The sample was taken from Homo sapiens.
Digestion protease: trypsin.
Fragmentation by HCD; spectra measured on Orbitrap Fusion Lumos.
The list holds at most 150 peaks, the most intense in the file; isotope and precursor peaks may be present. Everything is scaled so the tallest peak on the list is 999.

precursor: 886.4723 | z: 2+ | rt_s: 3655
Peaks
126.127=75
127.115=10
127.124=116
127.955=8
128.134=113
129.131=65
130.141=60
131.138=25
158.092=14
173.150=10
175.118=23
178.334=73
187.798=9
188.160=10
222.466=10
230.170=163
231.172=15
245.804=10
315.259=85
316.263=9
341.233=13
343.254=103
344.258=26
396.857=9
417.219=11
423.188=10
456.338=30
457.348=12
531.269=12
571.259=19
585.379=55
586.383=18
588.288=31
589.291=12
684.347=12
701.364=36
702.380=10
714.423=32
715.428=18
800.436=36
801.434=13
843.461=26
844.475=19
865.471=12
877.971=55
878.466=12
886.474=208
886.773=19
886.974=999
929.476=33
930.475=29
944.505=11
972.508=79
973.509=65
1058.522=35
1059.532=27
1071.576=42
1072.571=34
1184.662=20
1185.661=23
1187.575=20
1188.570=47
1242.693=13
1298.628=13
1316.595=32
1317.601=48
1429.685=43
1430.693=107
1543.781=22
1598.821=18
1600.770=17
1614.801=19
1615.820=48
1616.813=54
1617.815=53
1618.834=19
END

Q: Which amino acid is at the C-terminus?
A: Arginine, i.e. R.

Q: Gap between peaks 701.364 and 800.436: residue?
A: The residue matching the gap of 99.072 is valine (V), residue mass 99.068.

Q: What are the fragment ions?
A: y(1) +R at 175.118 | y(4) +GQG at 417.219 | y(6) +GG at 531.269 | y(7) +G at 588.288 | y(8) +L at 701.364 | y(9) +V at 800.436 | y(10) +E at 929.476 | y(11) +E at 1058.522 | y(12) +E at 1187.575 | y(13) +E at 1316.595 | y(14) +L at 1429.685 | b(1) +(+229.16)-I at 343.254 | b(2) +L at 456.338 | b(3) +E at 585.379 | b(4) +E at 714.423 | b(5) +E at 843.461 | b(6) +E at 972.508 | b(7) +V at 1071.576 | b(8) +L at 1184.662 | y(1)-17 at 158.092 | y(7)-17 at 571.259 | y(8)-17 at 684.347 | a(1) at 315.259 | prec-17^2 at 877.971 | prec^2 at 886.474 | cleaved tag at 230.170 | tag reporter at 126.127 | tag reporter at 127.124 | tag reporter at 128.134 | tag reporter at 129.131 | tag reporter at 130.141 | tag reporter at 131.138 | cleaved tag M+1 at 231.172 | a(1) M+1 at 316.263 | b(1) M+1 at 344.258 | b(3) M+1 at 586.383 | y(7) M+1 at 589.291 | b(4) M+1 at 715.428 | y(9) M+1 at 801.434 | prec-17^2 M+1 at 878.466 | y(10) M+1 at 930.475 | b(6) M+1 at 973.509 | y(11) M+1 at 1059.532 | b(7) M+1 at 1072.571 | b(8) M+1 at 1185.661 | y(13) M+1 at 1317.601

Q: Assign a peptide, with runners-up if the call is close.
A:
* (+229.16)-ILEEEEVLGGGGQGR (firm, 99%)

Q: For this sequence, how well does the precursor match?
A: The error is -0.8 ppm, given a calculated m/z of 886.4730.

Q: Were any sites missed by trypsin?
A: No missed sites.

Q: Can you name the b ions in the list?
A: b1, b2, b3, b4, b5, b6, b7 and b8.

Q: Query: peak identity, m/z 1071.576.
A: At m/z 1071.576: b(7), corresponding to the first 7 residues (ILEEEEV), charge 1+.